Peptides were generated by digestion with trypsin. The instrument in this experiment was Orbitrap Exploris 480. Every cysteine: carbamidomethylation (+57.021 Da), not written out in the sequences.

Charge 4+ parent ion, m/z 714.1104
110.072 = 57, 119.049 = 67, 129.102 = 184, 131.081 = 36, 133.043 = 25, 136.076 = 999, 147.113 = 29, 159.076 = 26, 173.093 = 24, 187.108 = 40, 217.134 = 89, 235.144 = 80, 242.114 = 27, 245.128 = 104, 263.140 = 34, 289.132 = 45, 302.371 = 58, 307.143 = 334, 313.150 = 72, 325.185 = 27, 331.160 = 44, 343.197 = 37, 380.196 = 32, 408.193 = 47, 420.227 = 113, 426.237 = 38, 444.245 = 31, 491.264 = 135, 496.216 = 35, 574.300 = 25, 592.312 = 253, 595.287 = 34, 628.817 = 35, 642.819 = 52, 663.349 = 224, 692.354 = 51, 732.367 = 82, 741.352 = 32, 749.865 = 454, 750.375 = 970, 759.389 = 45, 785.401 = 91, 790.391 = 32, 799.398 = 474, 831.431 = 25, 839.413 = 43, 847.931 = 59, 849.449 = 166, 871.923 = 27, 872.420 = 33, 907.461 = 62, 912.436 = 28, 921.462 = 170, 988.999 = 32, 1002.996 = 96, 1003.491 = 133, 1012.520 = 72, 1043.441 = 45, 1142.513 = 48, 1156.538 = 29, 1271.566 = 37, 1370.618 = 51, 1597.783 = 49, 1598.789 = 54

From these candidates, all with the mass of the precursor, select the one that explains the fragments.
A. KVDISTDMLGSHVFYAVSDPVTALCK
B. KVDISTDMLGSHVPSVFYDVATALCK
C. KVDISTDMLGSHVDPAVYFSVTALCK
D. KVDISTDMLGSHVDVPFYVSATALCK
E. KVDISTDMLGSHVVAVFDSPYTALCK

D, sequence KVDISTDMLGSHVDVPFYVSATALCK. The counts of b and y ions that match are 11 for A, 14 for B, 12 for C, 22 for D and 11 for E.

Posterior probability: 99%
Explained peaks: y1 at 147.113, y2 at 307.143, y3 at 420.227, y4 at 491.264, y5 at 592.312, y6 at 663.349, y7 at 750.375, y8 at 849.449, y9 at 1012.520, y11^2+ at 628.817, y14^2+ at 785.401, b3 at 343.197, b7 at 759.389, b7^2+ at 380.196, b12^2+ at 642.819, b13^2+ at 692.354, b14^2+ at 749.865, b15 at 1597.783, b15^2+ at 799.398, b16^2+ at 847.931, b17^2+ at 921.462, b18^2+ at 1002.996, y1-18 at 129.102, y2-18 at 289.132, y5-18 at 574.300, y7-18 at 732.367, y8-18 at 831.431, b3-18 at 325.185, b8-18 at 872.420, b14-17^2+ at 741.352, b15-18^2+ at 790.391, b16-17^2+ at 839.413, internal SA-28 at 131.081, internal SA at 159.076, internal AT at 173.093, internal VS at 187.108, internal PF-28 at 217.134, internal YV-28 at 235.144, internal PF at 245.128, internal YV at 263.140, internal SATA at 331.160, internal PFY at 408.193, imm. H at 110.072, imm. C(cam) at 133.043, imm. Y at 136.076, b18^2+ isotope at 1003.491, b15 isotope at 1598.789